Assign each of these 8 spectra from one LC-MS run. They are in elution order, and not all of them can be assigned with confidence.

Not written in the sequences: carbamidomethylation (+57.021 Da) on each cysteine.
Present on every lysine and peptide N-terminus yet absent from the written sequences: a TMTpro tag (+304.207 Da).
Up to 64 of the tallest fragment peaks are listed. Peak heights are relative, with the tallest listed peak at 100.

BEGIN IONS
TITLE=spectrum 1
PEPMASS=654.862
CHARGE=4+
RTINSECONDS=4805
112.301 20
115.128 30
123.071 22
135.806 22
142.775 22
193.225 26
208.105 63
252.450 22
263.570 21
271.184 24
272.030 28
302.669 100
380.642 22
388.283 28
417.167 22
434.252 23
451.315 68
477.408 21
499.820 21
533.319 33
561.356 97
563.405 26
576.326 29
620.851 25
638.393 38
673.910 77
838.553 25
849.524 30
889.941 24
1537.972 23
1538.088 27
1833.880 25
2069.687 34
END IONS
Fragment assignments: 451.315 = y1, 434.252 = b1, 533.319 = b2, 561.356 = b5^2, 638.393 = b7^2, 673.910 = b8^2
Likeliest peptide: EVVKGPGAPAASS[Phospho]PTQK
Confidence: 65%
Competing matches: EVVKGPGAPAAS[Phospho]SPTQK (15%); EVVKGPGAPAASSPT[Phospho]QK (10%)
Source protein: Beta/gamma crystallin domain-containing protein 2 (CRYBG2, Q8N1P7)

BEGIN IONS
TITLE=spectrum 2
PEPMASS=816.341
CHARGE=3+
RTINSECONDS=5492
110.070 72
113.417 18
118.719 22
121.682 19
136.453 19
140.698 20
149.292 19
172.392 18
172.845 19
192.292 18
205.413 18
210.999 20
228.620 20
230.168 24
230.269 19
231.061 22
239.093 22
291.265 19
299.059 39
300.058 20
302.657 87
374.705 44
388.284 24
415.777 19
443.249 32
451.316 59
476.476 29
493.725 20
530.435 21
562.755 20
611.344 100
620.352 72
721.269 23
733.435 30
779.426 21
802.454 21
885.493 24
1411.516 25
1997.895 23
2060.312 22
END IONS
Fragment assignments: 451.316 = y1, 611.344 = y2, 374.705 = y3^2, 620.352 = b3, 733.435 = b4, 802.454 = b5-H3PO4, 110.070 = Imm-H
Likeliest peptide: LSDLS[Phospho]TEDDDS[Phospho]GHCK
Confidence: 45%
Competing matches: LSDLS[Phospho]T[Phospho]EDDDSGHCK (35%); LSDLST[Phospho]EDDDS[Phospho]GHCK (10%)
Source protein: Outer dense fiber protein 2 (ODF2, Q5BJF6); Position in protein: 105-119

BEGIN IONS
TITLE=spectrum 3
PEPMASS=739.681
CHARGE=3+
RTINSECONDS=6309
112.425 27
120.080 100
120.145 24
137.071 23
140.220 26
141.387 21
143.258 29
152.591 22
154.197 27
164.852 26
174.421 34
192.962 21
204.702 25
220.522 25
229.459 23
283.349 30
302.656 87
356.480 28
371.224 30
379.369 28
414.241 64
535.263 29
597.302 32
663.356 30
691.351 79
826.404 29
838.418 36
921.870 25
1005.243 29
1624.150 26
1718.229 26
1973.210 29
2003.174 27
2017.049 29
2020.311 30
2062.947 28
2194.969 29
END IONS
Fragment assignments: 414.241 = y4, 535.263 = b2, 691.351 = b4, 838.418 = b5, 597.302 = y6-H3PO4, 826.404 = y8-H3PO4, 120.080 = Imm-F
Likeliest peptide: DDGVFVQEVTQNS[Phospho]PAAR
Confidence: 90%
Source protein: Neuroblast differentiation-associated protein AHNAK (AHNAK, Q09666); Position in protein: 29-45

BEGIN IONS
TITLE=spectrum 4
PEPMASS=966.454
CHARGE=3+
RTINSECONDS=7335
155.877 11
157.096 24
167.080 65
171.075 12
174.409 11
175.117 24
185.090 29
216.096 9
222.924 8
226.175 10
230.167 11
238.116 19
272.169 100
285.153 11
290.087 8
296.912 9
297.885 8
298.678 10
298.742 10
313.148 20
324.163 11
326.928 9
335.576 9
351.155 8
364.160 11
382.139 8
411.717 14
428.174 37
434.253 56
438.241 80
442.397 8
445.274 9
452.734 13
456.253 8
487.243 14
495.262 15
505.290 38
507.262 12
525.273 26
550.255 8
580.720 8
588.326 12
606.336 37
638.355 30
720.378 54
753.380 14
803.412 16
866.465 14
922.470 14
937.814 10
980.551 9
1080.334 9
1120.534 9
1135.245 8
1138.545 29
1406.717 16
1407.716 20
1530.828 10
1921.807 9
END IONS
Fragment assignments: 175.117 = y1, 272.169 = y2, 434.253 = b1, 505.290 = b2, 606.336 = b3, 720.378 = b4, 922.470 = b6, 1138.545 = b8, 438.241 = y4-H3PO4, 525.273 = y5-H3PO4, 638.355 = y6-H3PO4, 753.380 = y7-H3PO4, 866.465 = y8-H3PO4, 1406.717 = y13-H3PO4, 588.326 = b3-H2O, 803.412 = b5-H2O, 1120.534 = b8-H2O, 157.096 = int PS-CO, 167.080 = int PS-H2O, 185.090 = int PS, 216.096 = int TN, 313.148 = int PSQ, 428.174 = int PSQD, 1407.716 = y13-H3PO4 iso1
Likeliest peptide: EATNTTSEPSAPSQDLLDLSPS[Phospho]PR
Confidence: 70%
Competing matches: EATNTTSEPSAPSQDLLDLS[Phospho]PSPR (25%)
Source protein: TOM1-like protein 1 (TOM1L1, O75674); Position in protein: 302-325

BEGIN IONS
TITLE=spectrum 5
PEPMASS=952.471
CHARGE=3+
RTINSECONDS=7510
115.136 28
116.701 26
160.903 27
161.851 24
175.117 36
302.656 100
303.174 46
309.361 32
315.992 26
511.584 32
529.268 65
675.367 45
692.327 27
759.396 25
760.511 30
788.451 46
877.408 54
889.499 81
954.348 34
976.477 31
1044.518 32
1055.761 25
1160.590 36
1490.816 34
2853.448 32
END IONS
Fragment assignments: 175.117 = y1, 303.174 = y2, 529.268 = y4, 692.327 = y5, 877.408 = y7, 976.477 = y8, 1160.590 = y10, 675.367 = b3, 788.451 = b4, 889.499 = b5
Likeliest peptide: QNQLTPVTNS[Phospho]EVALVNAYPEQR
Confidence: 45%
Competing matches: QNQLTPVT[Phospho]NSEVALVNAYPEQR (40%); other (15%)
Source protein: Serine-rich single-pass membrane protein 1 (SSMEM1, Q8WWF3); Position in protein: 106-127

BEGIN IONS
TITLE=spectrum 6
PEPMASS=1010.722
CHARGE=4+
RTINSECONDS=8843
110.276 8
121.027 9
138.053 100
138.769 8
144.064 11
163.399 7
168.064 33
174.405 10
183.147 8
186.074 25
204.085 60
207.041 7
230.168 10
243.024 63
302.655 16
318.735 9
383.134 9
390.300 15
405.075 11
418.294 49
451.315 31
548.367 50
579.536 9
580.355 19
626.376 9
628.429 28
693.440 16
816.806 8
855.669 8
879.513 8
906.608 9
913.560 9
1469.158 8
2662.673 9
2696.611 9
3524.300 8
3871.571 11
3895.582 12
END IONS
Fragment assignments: 451.315 = y1, 580.355 = y2, 693.440 = y3, 418.294 = b1, 628.429 = b3, 913.560 = b6, 390.300 = a1
Likeliest peptide: IPLLGDEEEGSEDEGES[Phospho]THLLPENENELEK
Confidence: 20%
Competing matches: IPLLGDEEEGS[Phospho]EDEGESTHLLPENENELEK (20%); IPLLGDEEEGSEDEGEST[Phospho]HLLPENENELEK (15%); other (45%)

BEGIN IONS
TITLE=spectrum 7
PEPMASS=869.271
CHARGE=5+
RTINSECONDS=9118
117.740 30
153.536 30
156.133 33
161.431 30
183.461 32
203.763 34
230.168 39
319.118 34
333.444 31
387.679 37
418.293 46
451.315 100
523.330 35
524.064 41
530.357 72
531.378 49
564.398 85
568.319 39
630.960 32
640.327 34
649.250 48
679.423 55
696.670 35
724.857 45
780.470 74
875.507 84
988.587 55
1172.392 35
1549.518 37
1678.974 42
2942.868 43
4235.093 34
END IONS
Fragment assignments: 451.315 = y1, 564.398 = y2, 679.423 = y3, 780.470 = y4, 418.293 = b1, 531.378 = b2, 875.507 = b5, 988.587 = b6
Likeliest peptide: LIESQIQTNENLIPKS[Phospho]PVEDSPQISITDIK
Confidence: 30%
Competing matches: LIESQIQTNENLIPKSPVEDS[Phospho]PQISITDIK (30%); LIESQIQTNENLIPKSPVEDSPQIS[Phospho]ITDIK (15%); LIESQIQT[Phospho]NENLIPKSPVEDSPQISITDIK (10%)
Source protein: Transketolase-like protein 2 (TKTL2, Q9H0I9); Position in protein: 277-306

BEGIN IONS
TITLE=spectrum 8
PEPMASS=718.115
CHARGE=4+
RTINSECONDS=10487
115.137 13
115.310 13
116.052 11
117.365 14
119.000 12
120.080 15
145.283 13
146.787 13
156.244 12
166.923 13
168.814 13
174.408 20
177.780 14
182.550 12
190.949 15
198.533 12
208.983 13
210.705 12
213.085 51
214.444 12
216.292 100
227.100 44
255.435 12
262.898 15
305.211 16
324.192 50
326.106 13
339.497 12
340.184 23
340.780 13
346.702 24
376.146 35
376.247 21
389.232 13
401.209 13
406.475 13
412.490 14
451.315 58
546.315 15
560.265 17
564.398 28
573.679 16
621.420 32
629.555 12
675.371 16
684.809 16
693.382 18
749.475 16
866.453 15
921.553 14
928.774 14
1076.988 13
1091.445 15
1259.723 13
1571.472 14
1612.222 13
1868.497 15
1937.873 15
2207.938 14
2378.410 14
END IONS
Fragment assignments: 451.315 = y1, 564.398 = y2, 621.420 = y3, 749.475 = y4, 376.247 = b1, 546.315 = b3-H3PO4, 693.382 = b4-H3PO4, 1091.445 = b7-H2O, 120.080 = Imm-F, 305.211 = whole tag
Likeliest peptide: AST[Phospho]FCGTPDYIAPEILQGLK
Confidence: 40%
Competing matches: AS[Phospho]TFCGTPDYIAPEILQGLK (40%); ASTFCGT[Phospho]PDYIAPEILQGLK (5%)
Source protein: Protein kinase C delta type (PRKCD, Q05655); Position in protein: 505-524

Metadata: The biological source of the sample is Homo sapiens. The protein sample was treated with trypsin for digestion. The fragmentation method was HCD, and the measurements were made on Q Exactive.